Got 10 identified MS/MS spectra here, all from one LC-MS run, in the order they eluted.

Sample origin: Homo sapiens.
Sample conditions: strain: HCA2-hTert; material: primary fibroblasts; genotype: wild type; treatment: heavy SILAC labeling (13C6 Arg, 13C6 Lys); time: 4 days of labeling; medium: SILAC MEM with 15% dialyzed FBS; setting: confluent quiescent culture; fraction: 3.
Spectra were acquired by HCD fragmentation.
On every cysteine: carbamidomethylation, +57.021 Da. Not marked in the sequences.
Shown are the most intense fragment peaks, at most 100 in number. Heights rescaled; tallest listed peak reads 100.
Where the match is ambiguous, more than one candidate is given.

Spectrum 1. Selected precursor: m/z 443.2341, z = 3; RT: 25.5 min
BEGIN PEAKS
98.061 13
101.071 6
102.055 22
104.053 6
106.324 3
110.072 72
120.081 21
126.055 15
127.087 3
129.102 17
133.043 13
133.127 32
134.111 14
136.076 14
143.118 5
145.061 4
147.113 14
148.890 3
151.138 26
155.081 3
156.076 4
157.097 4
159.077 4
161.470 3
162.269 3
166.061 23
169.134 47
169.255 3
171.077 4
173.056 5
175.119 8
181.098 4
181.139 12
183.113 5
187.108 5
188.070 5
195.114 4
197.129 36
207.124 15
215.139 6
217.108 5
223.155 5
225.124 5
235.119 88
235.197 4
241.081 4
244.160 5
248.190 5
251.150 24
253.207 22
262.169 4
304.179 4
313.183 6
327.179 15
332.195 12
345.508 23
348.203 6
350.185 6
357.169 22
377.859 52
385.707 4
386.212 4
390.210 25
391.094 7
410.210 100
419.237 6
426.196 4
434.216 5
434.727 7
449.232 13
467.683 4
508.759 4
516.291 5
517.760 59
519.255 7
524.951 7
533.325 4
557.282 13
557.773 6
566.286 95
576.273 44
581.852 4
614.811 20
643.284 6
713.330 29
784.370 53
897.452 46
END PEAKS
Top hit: VPPHLAHGESGAR
Match probability: 99%
Close rivals: none found
Theoretical neutral mass: 1326.6793 Da
Identified fragments: {"y12^3+": 410.210, "y11^2+": 566.286, "internal PH": 235.119, "imm H": 110.072, "y10^2+": 517.760, "y8": 784.370, "y11^3+": 377.859, "a2": 169.134, "y9": 897.452, "y6": 576.273, "b2": 197.129, "y7": 713.330, "y4": 390.210, "internal HL": 251.150, "y10^3+": 345.508, "y7^2+": 357.169, "imm E": 102.055, "y12^2+": 614.811, "internal PH-CO": 207.124, "y11-H2O^2+": 557.282, "y9^2+": 449.232, "y1": 175.119, "y5": 519.255, "internal PHL": 348.203, "internal PHLA": 419.237, "y11-NH3^2+": 557.773, "internal PPHLA": 516.291, "internal HL-CO": 223.155, "y10-H2O^2+": 508.759, "internal SG": 145.061, "internal PP": 195.114}

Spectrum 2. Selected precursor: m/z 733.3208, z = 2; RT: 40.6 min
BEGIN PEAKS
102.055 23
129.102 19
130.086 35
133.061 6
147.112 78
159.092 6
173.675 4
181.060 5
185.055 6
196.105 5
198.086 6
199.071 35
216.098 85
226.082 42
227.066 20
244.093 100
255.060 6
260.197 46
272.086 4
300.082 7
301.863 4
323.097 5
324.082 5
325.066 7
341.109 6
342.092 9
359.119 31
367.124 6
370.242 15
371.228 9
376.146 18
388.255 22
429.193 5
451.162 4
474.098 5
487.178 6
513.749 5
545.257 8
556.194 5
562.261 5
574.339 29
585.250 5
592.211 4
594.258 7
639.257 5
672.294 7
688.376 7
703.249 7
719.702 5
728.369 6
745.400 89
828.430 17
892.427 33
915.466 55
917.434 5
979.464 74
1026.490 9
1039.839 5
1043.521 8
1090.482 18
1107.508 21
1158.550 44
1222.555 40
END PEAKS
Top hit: NEDQSM[+15.9949]GNWQIK
Match probability: 99%
Close rivals: none found
Theoretical neutral mass: 1464.6303 Da
Identified fragments: {"b2": 244.093, "y6": 745.400, "a2": 216.098, "y1": 147.112, "y8": 979.464, "y8-CH4SO": 915.466, "y2": 260.197, "y10-CH4SO": 1158.550, "b2-H2O": 226.082, "y10": 1222.555, "y1-NH3": 130.086, "y7": 892.427, "b3": 359.119, "y4": 574.339, "imm E": 102.055, "y3": 388.255, "b2-NH3": 227.066, "y1-H2O": 129.102, "y7-CH4SO": 828.430, "y3-H2O": 370.242, "b3-NH3": 342.092, "y3-NH3": 371.228, "y9-H2O^2+": 545.257, "y9-CH4SO": 1043.521, "y5": 688.376, "imm W": 159.092, "y6-NH3": 728.369, "b4": 487.178, "b3-H2O": 341.109, "b5-H2O": 556.194}

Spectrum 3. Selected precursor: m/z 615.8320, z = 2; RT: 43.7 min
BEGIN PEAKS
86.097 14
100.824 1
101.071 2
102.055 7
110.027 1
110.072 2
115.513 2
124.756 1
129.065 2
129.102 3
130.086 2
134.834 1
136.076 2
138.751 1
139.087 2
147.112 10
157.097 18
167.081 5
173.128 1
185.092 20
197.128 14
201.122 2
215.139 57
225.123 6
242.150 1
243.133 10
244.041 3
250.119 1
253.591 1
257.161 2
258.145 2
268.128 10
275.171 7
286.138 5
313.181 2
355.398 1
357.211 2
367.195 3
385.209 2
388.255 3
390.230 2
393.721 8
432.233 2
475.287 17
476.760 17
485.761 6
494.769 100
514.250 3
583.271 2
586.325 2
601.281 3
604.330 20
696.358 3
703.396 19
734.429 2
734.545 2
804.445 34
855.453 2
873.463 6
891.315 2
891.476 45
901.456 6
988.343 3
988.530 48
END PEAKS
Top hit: ELPSTVESLQK
Match probability: 99%
Close rivals: none found
Theoretical neutral mass: 1229.6503 Da
Identified fragments: {"y9^2+": 494.769, "a2": 215.139, "y9": 988.530, "y8": 891.476, "y7": 804.445, "internal PS": 185.092, "y5": 604.330, "y6": 703.396, "internal PS-CO": 157.097, "y4": 475.287, "imm L/I": 86.097, "internal PST-H2O": 268.128, "b2": 243.133, "y1": 147.112, "y7-H2O^2+": 393.721, "y2": 275.171, "a1": 102.055, "y8-H2O": 873.463, "b2-H2O": 225.123, "y9-H2O^2+": 485.761, "internal PS-H2O": 167.081, "internal PST": 286.138, "y1-H2O": 129.102, "internal PSTVES": 601.281, "internal PSTVE": 514.250, "y3": 388.255, "y2-NH3": 258.145, "imm Q": 101.071, "y2-H2O": 257.161, "internal PSTV": 385.209, "internal TV": 201.122, "y1-NH3": 130.086, "internal TV-CO": 173.128, "internal LQ": 242.150}

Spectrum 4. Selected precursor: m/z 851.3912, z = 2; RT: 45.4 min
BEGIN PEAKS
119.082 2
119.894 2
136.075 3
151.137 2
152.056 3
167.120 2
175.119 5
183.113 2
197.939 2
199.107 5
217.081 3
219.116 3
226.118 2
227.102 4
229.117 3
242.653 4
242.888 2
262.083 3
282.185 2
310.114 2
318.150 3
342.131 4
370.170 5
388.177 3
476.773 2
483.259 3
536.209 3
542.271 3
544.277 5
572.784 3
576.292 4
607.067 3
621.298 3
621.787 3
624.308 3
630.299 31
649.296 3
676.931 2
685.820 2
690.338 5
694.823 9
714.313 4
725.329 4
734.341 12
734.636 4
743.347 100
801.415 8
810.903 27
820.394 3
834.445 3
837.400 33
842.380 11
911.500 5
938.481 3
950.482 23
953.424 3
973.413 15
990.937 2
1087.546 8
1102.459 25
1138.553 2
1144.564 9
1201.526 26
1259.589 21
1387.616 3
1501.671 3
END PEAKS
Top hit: TDPEN[+0.9840]GHIFNCIQR
Match probability: 90%
Close rivals: none found
Theoretical neutral mass: 1700.7577 Da
Identified fragments: {"y12^2+": 743.347, "y6": 837.400, "y10^2+": 630.299, "y7": 950.482, "y10": 1259.589, "y12-H2O^2+": 734.341, "p-H2O^2+": 842.380, "y9": 1144.564, "y11^2+": 694.823, "y8": 1087.546, "y5": 690.338, "internal PE-CO": 199.107, "y1": 175.119, "y8^2+": 544.277, "internal PE": 227.102, "y4": 576.292, "internal DPE": 342.131, "y9^2+": 572.784, "b2": 217.081, "internal PEN[+0.9840]GHI": 649.296, "y10-NH3^2+": 621.787, "internal PEN[+0.9840]GH": 536.209, "internal N[+0.9840]GH": 310.114, "y11-H2O^2+": 685.820}

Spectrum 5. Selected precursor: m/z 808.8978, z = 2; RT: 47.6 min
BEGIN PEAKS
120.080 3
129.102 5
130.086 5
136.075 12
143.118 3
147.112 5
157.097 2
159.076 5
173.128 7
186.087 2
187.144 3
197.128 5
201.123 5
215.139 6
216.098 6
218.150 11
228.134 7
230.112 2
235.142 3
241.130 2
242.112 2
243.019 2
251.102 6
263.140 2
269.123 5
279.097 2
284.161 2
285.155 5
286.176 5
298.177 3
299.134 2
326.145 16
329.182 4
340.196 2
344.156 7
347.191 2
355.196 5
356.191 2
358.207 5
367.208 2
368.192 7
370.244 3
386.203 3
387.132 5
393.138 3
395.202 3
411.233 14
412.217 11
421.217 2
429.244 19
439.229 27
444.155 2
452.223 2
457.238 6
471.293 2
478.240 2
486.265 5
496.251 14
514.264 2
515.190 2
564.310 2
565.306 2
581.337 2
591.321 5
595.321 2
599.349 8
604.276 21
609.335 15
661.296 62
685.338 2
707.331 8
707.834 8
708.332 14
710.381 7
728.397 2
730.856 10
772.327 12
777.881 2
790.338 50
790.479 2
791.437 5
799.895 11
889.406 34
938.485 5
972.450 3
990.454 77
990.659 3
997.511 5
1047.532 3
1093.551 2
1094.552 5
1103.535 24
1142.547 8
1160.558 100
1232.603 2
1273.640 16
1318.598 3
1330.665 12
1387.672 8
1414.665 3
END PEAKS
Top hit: AGTGGLGLTVEGPCEAK
Match probability: 99%
Close rivals: none found
Theoretical neutral mass: 1615.7876 Da
Identified fragments: {"y11": 1160.558, "y9": 990.454, "y6": 661.296, "y7": 790.338, "y8": 889.406, "b6-H2O": 439.229, "y10": 1103.535, "y5": 604.276, "a6": 429.244, "y12": 1273.640, "b5-H2O": 326.145, "b8-H2O": 609.335, "b7-H2O": 496.251, "y13": 1330.665, "y7-H2O": 772.327, "p-H2O^2+": 799.895, "y2": 218.150, "y14": 1387.672, "y11-H2O": 1142.547, "internal GGL": 228.134, "b5": 344.156, "b9-H2O": 710.381, "internal LT": 215.139, "internal GTG": 216.098, "b6": 457.238, "internal PCE": 387.132, "y1": 147.112, "b4-H2O": 269.123, "y1-NH3": 130.086, "y2-NH3": 201.123, "internal LT-H2O": 197.128, "internal GGLG": 285.155, "y1-H2O": 129.102, "a7": 486.265, "b11-H2O": 938.485, "internal GT": 159.076, "y3-H2O": 329.182, "internal LT-CO": 187.144, "y9-H2O": 972.450, "y3": 347.191, "b9": 728.397, "internal EGPC": 444.155, "b3": 230.112, "y14-H2O^2+": 685.338, "b7": 514.264}

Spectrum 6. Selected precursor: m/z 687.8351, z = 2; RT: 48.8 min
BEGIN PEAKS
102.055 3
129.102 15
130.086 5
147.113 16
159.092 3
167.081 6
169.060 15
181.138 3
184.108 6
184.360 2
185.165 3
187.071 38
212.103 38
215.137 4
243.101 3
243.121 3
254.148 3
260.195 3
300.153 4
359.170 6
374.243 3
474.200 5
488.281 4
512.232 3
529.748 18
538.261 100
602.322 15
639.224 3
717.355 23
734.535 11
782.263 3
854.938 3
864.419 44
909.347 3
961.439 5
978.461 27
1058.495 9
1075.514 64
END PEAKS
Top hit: EGLPNFDNNNIK
Match probability: 99%
Close rivals: none found
Theoretical neutral mass: 1373.6575 Da
Identified fragments: {"y9^2+": 538.261, "y9": 1075.514, "y7": 864.419, "b2": 187.071, "internal PN": 212.103, "y8": 978.461, "y6": 717.355, "y9-NH3^2+": 529.748, "y1": 147.113, "b2-H2O": 169.060, "y1-H2O": 129.102, "y5": 602.322, "y9-NH3": 1058.495, "internal PN-CO": 184.108, "internal PNF": 359.170, "internal PNFD": 474.200, "y1-NH3": 130.086, "y8-NH3": 961.439, "b3": 300.153, "y4": 488.281, "y3": 374.243, "a1": 102.055, "y2": 260.195}

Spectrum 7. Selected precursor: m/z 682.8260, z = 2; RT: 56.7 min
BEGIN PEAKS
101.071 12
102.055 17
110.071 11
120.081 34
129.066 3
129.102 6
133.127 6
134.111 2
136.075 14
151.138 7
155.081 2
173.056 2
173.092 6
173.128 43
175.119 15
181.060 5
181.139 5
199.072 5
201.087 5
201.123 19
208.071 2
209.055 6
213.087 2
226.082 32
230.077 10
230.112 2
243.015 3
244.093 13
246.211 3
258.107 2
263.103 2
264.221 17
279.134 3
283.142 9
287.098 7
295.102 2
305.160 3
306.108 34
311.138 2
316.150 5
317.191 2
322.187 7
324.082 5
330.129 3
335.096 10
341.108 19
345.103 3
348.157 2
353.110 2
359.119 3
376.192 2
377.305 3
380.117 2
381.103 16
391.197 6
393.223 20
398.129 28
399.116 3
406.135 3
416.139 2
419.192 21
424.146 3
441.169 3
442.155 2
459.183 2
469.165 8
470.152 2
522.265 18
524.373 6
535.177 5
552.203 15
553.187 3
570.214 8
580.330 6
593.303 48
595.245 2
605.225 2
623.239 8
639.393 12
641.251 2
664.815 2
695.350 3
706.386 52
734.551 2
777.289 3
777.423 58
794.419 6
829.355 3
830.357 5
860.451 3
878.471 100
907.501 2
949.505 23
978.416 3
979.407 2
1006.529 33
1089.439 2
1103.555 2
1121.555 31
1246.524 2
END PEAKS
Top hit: ENDGATALAEAFR
Match probability: 99%
Close rivals: none found
Theoretical neutral mass: 1363.6368 Da
Identified fragments: {"y8": 878.471, "y7": 777.423, "y6": 706.386, "y5": 593.303, "imm F": 120.081, "y10": 1006.529, "b2-H2O": 226.082, "y11": 1121.555, "b4-H2O": 398.129, "y9": 949.505, "internal AEAF": 419.192, "y3": 393.223, "b3-H2O": 341.108, "y4": 522.265, "a1": 102.055, "y1": 175.119, "b2": 244.093, "internal GA-CO": 101.071, "internal ND": 230.077, "b5-H2O": 469.165, "b6-H2O": 570.214, "y2": 322.187, "internal NDG": 287.098, "internal AT": 173.092, "internal AE": 201.087, "b3": 359.119, "internal GA": 129.066, "b4-NH3": 399.116, "y2-NH3": 305.160, "internal AT-H2O": 155.081, "b5-NH3": 470.152, "b7-H2O": 641.251, "internal DG": 173.056, "internal GAT": 230.112, "b4": 416.139, "internal EAF": 348.157}

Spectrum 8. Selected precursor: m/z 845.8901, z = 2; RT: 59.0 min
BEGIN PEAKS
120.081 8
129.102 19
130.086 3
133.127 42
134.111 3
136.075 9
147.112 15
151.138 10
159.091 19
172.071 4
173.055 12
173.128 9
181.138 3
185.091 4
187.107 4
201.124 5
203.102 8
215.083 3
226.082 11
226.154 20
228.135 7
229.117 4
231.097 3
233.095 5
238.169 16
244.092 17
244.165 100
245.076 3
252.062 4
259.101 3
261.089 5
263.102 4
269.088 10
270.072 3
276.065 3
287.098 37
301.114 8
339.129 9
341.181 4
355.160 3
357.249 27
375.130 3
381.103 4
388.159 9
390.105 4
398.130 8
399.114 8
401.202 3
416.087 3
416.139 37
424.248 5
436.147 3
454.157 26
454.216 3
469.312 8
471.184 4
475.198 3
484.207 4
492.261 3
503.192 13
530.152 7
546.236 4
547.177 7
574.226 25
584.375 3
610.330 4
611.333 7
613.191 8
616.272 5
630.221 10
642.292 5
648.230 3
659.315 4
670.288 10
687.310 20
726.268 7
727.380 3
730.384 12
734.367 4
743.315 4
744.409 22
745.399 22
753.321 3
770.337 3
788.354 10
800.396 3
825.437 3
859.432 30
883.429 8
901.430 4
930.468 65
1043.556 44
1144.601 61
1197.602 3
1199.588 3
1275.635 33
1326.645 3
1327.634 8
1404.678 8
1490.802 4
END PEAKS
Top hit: DGNEMTLADCNLLPK
Match probability: 99%
Close rivals: none found
Theoretical neutral mass: 1689.7702 Da
Identified fragments: {"y2": 244.165, "y8": 930.468, "y10": 1144.601, "y9": 1043.556, "b4": 416.139, "b3": 287.098, "y11": 1275.635, "y7": 859.432, "y3": 357.249, "y6": 744.409, "y2-H2O": 226.154, "y1-H2O": 129.102, "internal NE": 244.092, "y1": 147.112, "internal DCNL": 503.192, "b2": 173.055, "internal NE-H2O": 226.082, "b6-H2O": 630.221, "b3-H2O": 269.088, "b4-NH3": 399.114, "b4-H2O": 398.130, "internal GNE": 301.114, "y12": 1404.678, "b5-NH3": 530.152, "internal NL": 228.135, "b5": 547.177, "internal MT": 233.095, "internal EM": 261.089, "internal GN": 172.071, "internal DCN": 390.105, "a3": 259.101, "y1-NH3": 130.086, "internal MT-H2O": 215.083, "internal TLAD": 401.202, "b6": 648.230, "b3-NH3": 270.072, "internal DC": 276.065, "y5": 584.375, "internal NEM": 375.130, "y6-NH3": 727.380}

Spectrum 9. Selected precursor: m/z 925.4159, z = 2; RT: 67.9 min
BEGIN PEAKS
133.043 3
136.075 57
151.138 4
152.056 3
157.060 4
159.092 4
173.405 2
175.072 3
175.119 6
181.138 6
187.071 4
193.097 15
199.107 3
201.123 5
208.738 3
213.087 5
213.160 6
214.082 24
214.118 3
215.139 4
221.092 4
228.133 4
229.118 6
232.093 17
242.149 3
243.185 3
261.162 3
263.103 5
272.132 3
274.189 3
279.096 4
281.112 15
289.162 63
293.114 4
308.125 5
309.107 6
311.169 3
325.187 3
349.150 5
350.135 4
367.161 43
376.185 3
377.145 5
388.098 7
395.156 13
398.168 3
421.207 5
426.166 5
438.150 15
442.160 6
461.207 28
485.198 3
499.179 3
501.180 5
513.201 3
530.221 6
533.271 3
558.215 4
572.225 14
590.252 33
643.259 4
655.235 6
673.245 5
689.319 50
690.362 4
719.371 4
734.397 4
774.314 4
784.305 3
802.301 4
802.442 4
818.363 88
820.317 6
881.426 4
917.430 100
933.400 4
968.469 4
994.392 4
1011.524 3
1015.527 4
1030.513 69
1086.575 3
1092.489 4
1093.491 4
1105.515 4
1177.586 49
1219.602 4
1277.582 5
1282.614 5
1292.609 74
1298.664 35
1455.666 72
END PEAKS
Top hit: SSGYYDFLVEVEGDNR
Match probability: 99%
Close rivals: none found
Theoretical neutral mass: 1848.8166 Da
Identified fragments: {"y8": 917.430, "y7": 818.363, "y11": 1292.609, "y12": 1455.666, "y9": 1030.513, "y2": 289.162, "imm Y": 136.075, "y6": 689.319, "y10": 1177.586, "a4": 367.161, "y5": 590.252, "y4": 461.207, "b3-H2O": 214.082, "b3": 232.093, "internal GY-CO": 193.097, "b4": 395.156, "y1": 175.119, "internal YYD": 442.160, "internal VE": 229.118, "internal LV": 213.160, "b7": 820.317, "a5": 530.221, "b6-H2O": 655.235, "internal YDF": 426.166, "b6": 673.245, "internal VE-CO": 201.123, "internal SGY": 308.125, "b4-H2O": 377.145, "internal DF": 263.103, "b7-H2O": 802.301, "b8": 933.400, "internal YD": 279.096, "b5": 558.215, "b2-H2O": 157.060, "internal EG": 187.071, "internal GY": 221.092, "internal FL": 261.162, "internal GYYD": 499.179, "internal DFL": 376.185, "y2-NH3": 272.132, "b2": 175.072}

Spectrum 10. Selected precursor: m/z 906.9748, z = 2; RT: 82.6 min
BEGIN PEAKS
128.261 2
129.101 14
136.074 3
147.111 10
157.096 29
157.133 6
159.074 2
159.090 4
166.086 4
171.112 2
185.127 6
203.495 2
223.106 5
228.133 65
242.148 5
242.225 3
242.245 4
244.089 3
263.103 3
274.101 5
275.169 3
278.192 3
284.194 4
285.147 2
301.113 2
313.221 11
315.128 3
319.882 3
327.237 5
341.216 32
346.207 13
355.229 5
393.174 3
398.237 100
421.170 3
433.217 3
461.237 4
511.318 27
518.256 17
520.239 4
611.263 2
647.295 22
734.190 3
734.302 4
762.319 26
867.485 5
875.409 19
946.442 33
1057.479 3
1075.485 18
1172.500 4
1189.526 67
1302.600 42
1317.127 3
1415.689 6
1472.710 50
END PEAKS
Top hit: [+43.0058]-LAIGLINEALDEGDAQK
Match probability: 99%
Close rivals: none found
Theoretical neutral mass: 1811.9265 Da
Identified fragments: {"b4": 398.237, "y11": 1189.526, "b2": 228.133, "y14": 1472.710, "y12": 1302.600, "y9": 946.442, "b3": 341.216, "b1": 157.096, "b5": 511.318, "y7": 762.319, "y6": 647.295, "y8": 875.409, "y10": 1075.485, "y5": 518.256, "a1": 129.101, "y3": 346.207, "a3": 313.221, "y1": 147.111, "internal AI": 185.127, "y13": 1415.689, "internal AI-CO": 157.133, "b8": 867.485, "internal AIGL": 355.229, "internal AIG": 242.148, "y11-NH3": 1172.500, "y4": 461.237, "internal IGL": 284.194, "y2": 275.169, "internal NE": 244.089, "y10-H2O": 1057.479, "internal NEA": 315.128, "internal IG": 171.112}